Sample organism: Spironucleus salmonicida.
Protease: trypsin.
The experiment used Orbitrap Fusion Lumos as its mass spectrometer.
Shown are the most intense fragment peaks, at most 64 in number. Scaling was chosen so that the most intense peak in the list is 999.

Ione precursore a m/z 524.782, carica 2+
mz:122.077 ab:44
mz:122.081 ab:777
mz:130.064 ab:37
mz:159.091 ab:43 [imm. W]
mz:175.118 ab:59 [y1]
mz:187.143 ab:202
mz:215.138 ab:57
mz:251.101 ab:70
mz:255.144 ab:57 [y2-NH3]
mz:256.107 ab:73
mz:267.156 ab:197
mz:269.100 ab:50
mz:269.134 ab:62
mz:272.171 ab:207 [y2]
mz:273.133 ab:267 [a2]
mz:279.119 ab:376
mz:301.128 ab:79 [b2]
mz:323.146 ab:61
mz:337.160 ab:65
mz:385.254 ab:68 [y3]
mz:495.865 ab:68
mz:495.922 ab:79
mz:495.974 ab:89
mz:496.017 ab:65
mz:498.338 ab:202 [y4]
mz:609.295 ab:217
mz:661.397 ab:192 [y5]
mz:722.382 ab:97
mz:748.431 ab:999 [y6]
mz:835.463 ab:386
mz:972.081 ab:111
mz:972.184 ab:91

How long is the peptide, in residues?
Residue count: 8.

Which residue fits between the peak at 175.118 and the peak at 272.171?
With a residue mass of 97.053, proline (P) matches the gap of 97.053.

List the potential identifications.
NWSYLLPR
Match confidence: 99%

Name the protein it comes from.
Radial spokehead-like protein (SS50377_16655, V6LH27), residues 544 to 551.

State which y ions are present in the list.
y1, y2, y3, y4, y5 and y6.